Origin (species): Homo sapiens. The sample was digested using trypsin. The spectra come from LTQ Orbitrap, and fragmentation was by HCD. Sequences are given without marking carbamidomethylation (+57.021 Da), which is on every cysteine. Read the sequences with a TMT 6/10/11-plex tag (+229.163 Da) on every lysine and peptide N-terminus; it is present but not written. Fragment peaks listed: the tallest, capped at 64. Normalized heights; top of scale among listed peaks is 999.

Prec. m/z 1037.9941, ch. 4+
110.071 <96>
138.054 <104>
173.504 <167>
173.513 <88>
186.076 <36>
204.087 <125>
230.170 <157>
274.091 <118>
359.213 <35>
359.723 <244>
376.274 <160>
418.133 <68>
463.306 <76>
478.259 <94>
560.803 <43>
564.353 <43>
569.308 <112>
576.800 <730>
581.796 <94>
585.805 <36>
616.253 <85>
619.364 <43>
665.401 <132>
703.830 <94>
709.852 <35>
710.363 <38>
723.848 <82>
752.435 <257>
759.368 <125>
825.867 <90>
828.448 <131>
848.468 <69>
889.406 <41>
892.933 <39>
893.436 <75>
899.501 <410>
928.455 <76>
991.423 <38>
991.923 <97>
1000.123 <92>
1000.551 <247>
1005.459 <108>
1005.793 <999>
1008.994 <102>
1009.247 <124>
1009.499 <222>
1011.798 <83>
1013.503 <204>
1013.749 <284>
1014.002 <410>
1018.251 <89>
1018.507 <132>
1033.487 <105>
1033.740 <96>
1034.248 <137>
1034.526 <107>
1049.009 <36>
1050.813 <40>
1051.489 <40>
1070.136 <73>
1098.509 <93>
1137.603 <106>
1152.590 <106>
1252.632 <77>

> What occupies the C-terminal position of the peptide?
Residue: lysine (K).

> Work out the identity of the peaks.
110.071 -> imm. H; 230.170 -> whole tag; 359.213 -> b_1; 376.274 -> y_1; 463.306 -> y_2; 478.259 -> b_8^2; 564.353 -> y_3; 569.308 -> y_8^2; 576.800 -> b_10-H3PO4^2; 665.401 -> y_4; 710.363 -> b_6-H2O; 723.848 -> b_12^2; 752.435 -> y_5; 759.368 -> b_13^2; 889.406 -> b_15^2; 892.933 -> y_15^2; 893.436 -> y_15^2 isotope; 899.501 -> y_6; 928.455 -> y_16^2; 1000.551 -> y_7; 1013.503 -> p-H3PO4^4; 1013.749 -> p-H3PO4^4 isotope; 1014.002 -> p-H3PO4^4 2nd isotope; 1033.487 -> p-H2O^4; 1033.740 -> p-NH3^4; 1049.009 -> b_20-H3PO4^2; 1137.603 -> y_8; 1152.590 -> b_10-H3PO4; 1252.632 -> y_9

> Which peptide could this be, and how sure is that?
EAGSGPARQS(+79.97)PVAMETASTGVAGVSSAMDHTFSTTSK
Confidence in the match: 0.85
Could also be: EAGS(+79.97)GPARQSPVAMETASTGVAGVSSAMDHTFSTTSK - 0.15
Same sequence; the site is what is uncertain.

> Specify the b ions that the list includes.
b1, b8, b12, b13 and b15.

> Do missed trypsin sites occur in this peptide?
1 found, after R8.

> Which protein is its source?
Reticulon-1 (RTN1, Q16799), residues 62 to 98.

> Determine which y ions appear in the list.
y1, y2, y3, y4, y5, y6, y7, y8, y9, y15 and y16.